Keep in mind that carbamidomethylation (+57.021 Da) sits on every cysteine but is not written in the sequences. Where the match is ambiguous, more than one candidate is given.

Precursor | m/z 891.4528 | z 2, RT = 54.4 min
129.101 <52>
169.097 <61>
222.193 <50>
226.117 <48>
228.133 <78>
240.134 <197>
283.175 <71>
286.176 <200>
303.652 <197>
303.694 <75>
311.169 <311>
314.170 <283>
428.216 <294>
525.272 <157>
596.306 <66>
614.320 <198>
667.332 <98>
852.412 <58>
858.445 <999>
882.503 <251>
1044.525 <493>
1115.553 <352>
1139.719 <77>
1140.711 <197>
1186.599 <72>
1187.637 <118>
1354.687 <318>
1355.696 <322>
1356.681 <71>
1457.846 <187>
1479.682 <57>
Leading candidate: (+27.99)-TALNPAAAWPFPTGSRP
Probability: 0.80
Not ruled out: T(+27.99)ALNPAAAWPFPTGSRP - 0.10
These differ only in where the modification sits.
What each peak is for the first candidate: y8 858.445, y9 1044.525, y10 1115.553, y13 isotope 1355.696, y13 1354.687, internal-PAAA 311.169, b4 428.216, b3 314.170, a3 286.176, y6 614.320, internal-PAA 240.134, b5 525.272, b7 667.332, internal-LN 228.133, y11 1186.599, b6 596.306, internal-PA 169.097

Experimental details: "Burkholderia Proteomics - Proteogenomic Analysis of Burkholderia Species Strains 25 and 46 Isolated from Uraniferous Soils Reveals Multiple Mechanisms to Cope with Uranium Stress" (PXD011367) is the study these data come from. The material is from Burkholderia sp. H5.7(2011). Conditions of this sample: strain: SRS-46; genome: SAMN08567954; material: cells; treatment: uranyl nitrate; dose: 1000 µM uranium; time: 1 day; medium: 4 M medium with 0.04% yeast extract. Proteolysis was carried out with trypsin. For these measurements the instrument was Q Exactive.